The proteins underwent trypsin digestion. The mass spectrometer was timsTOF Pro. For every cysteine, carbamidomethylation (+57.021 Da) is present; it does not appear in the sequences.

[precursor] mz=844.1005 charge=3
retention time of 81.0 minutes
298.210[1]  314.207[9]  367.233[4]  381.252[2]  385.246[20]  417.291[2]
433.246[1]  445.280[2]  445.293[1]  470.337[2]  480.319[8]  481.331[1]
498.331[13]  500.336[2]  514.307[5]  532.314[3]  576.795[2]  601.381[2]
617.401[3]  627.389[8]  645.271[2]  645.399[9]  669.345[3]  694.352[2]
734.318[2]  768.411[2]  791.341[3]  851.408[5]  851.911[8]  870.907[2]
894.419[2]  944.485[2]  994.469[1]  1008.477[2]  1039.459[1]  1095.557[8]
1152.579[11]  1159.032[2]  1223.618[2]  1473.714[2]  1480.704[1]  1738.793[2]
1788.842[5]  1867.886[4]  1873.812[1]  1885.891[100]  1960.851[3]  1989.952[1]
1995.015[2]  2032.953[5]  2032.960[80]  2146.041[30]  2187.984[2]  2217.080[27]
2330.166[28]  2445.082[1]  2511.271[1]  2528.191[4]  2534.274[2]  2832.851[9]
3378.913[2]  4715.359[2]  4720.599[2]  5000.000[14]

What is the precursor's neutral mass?
It is 2529.280 Da, since (m/z − 1.00728) × 3 gives that value.

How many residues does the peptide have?
Length: 23 residues.

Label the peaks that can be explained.
314.207 b3 | 367.233 b4-H2O | 385.246 b4 | 445.280 LAIF internal | 470.337 a5 | 480.319 b5-H2O | 498.331 b5 | 576.795 y10(2+) | 617.401 a6 | 627.389 b6-H2O | 645.399 b6 | 669.345 y5 | 768.411 y6 | 851.408 y15(2+) | 851.911 y15(2+)+i | 1008.477 y18-NH3(2+) | 1095.557 y9 | 1152.579 y10 | 1223.618 y11 | 1473.714 y13 | 1788.842 y16 | 1867.886 y17-H2O | 1885.891 y17 | 2032.960 y18 | 2146.041 y19 | 2217.080 y20 | 2330.166 y21

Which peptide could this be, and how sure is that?
TVLAIFPSPMSYAGPTEVQWHAK (very strong)